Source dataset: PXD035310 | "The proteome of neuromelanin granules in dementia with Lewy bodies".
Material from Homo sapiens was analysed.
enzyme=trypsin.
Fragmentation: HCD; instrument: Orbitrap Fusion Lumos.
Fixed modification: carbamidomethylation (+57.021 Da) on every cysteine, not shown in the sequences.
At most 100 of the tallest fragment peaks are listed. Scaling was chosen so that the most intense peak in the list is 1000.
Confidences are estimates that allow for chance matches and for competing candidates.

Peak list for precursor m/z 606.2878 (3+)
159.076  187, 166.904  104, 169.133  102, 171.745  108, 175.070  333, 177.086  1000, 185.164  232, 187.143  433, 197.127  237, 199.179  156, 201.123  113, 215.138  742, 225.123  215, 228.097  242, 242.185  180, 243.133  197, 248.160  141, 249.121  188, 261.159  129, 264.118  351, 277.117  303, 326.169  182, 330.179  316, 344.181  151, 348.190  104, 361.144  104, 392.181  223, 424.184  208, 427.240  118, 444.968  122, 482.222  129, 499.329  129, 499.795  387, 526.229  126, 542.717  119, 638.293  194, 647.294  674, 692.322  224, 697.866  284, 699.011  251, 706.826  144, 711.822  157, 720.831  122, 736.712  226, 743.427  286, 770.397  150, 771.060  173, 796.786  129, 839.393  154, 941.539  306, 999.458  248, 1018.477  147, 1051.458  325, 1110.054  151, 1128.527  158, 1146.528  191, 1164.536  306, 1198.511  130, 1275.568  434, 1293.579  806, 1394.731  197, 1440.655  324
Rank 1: ELTEEKESAFEFLSSA (0.90)
PTMs: none | Monoisotopic mass: 1815.8414 Da | Explained intensity: 54% | Bond coverage: 7 of 15 | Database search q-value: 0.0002 | Protein: Malate dehydrogenase, cytoplasmic (MDH1, P40925) | Residues: 319-334 | Precursor neutral mass: 1815.842 Da
Identified fragments: {"177.086": "y2", "264.118": "y3", "243.133": "b2", "344.181": "b3", "1164.536": "b10", "1293.579": "b11", "647.294": "b11(2+)", "1440.655": "b12", "720.831": "b12(2+)", "159.076": "y2-H2O", "225.123": "b2-H2O", "326.169": "b3-H2O", "999.458": "b9-H2O", "1146.528": "b10-H2O", "1275.568": "b11-H2O", "638.293": "b11-H2O(2+)", "711.822": "b12-H2O(2+)", "215.138": "a2", "175.070": "int(SS)", "201.123": "int(LS)", "249.121": "int(FE-CO)", "261.159": "int(FL)", "277.117": "int(FE)", "330.179": "int(FLS-H2O)", "348.190": "int(FLS)", "424.184": "int(FEF)"}